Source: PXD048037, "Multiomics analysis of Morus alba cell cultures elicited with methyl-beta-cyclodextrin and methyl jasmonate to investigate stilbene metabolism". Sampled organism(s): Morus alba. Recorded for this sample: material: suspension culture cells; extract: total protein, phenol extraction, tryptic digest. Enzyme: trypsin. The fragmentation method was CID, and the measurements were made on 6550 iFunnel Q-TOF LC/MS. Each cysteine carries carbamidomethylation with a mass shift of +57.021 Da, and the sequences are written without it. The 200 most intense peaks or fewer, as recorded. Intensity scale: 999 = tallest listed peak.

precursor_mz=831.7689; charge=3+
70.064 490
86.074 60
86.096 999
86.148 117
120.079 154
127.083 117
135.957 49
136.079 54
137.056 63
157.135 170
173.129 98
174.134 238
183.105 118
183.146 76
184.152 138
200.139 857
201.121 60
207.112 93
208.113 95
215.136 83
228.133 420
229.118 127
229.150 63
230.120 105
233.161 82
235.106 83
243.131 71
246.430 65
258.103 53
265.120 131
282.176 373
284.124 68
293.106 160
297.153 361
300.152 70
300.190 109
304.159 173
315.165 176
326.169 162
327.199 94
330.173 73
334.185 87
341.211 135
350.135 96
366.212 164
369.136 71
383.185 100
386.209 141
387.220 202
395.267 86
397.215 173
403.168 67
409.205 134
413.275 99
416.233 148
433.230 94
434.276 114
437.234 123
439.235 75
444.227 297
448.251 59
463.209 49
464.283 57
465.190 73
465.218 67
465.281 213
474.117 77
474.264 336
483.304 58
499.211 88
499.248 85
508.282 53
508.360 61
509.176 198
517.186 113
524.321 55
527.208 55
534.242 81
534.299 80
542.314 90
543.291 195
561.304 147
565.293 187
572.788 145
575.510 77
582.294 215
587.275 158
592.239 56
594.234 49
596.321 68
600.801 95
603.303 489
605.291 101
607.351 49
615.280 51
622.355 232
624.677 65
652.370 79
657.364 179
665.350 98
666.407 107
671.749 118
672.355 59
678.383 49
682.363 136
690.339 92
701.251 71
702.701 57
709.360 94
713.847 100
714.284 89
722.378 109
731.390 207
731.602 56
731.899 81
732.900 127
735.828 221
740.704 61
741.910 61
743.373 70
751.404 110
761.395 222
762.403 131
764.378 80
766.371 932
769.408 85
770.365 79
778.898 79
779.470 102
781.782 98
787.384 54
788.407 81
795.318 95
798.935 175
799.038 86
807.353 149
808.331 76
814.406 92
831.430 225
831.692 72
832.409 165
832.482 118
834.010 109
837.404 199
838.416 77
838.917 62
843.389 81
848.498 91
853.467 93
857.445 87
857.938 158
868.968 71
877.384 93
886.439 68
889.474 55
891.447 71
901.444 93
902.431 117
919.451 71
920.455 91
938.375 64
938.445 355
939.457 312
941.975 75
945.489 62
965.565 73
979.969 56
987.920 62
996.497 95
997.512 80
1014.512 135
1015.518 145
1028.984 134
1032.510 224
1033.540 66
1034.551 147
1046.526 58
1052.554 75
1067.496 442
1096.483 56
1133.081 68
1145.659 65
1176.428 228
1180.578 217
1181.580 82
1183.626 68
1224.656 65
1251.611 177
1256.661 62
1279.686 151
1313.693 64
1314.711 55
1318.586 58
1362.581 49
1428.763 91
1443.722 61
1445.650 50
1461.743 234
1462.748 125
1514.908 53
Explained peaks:
  304.16 y2+
  474.26 y4+
  603.30 y5+
  766.37 y6+
  837.40 y7+
  938.45 y8+
  1067.50 y9+
  534.24 y9++
  1180.58 y10+
  1251.61 y11+
  1461.74 y13+
  731.39 y13++
  228.13 b2+
  315.17 b3+
  561.30 b5+
  690.34 b6+
  919.45 b9+
  1313.69 b13+
  229.12 y4-NH3++
  920.46 y8-H2O+
  1443.72 y13-H2O+
  722.38 y13-H2O++
  857.94 y16-H2O++
  297.15 b3-H2O+
  444.23 b4-H2O+
  543.29 b5-H2O+
  743.37 b7-H2O+
  814.41 b8-H2O+
  901.44 b9-H2O+
  902.43 b9-NH3+
  1014.51 b10-H2O+
  1015.52 b10-NH3+
  1224.66 b12-H2O+
  200.14 a2+
  891.45 a9+
  173.13 int. LS-CO
  201.12 int. LS
  207.11 int. SF-CO
  215.14 int. IE-CO
  235.11 int. SF
  243.13 int. IE
  300.15 int. VEA
  350.14 int. YEG
  395.27 int. LPLA
  70.06 imm. P
  86.10 imm. L/I
  120.08 imm. F
  939.46 y8+ isotope
  1181.58 y10+ isotope
  1462.75 y13+ isotope
Putative IDs:
  NLSFVEAASLPLAIETAYEGLER 99%
Modified residues: none
Theoretical neutral mass: 2492.2799 Da
Explained intensity: 41%
Backbone bonds with an ion: 15 of 22
Order not shown by the fragments: N1-L2, F4-V5, A7-S9, P11-L12, G20-L21, E22-R23